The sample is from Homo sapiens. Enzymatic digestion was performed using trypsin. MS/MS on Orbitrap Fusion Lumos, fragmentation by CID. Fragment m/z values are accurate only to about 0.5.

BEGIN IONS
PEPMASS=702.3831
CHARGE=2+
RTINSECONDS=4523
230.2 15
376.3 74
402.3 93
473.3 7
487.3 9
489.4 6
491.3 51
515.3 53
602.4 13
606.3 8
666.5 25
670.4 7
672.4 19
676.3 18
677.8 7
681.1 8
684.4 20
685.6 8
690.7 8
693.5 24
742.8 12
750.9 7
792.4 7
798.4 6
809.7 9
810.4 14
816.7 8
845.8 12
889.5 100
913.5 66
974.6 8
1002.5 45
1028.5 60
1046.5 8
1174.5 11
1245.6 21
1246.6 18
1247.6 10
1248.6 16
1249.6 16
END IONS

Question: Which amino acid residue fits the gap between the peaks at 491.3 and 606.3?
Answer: The residue mass of aspartate (D) is 115.0, which matches the gap of 115.0.

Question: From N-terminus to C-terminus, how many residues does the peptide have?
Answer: 8 amino acid residues.

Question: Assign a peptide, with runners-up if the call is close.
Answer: [+229.1629]-GDIPWDDK[+229.1629]
Reliability: almost certain, 99%

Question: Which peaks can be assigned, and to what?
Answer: 376.3 y1, 402.3 b2, 473.3 y2-H2O, 487.3 a3, 491.3 y2, 515.3 b3, 606.3 y3, 693.5 p-H2O²⁺, 792.4 y4, 798.4 b5, 889.5 y5, 913.5 b6, 1002.5 y6, 1028.5 b7

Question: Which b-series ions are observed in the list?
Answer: b2, b3, b5, b6 and b7.

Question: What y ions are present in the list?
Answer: y1, y2, y3, y4, y5 and y6.

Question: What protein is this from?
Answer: Mitochondrial inner membrane m-AAA protease component AFG3L2 (AFG3L2, Q9Y4W6), residues 134 to 141.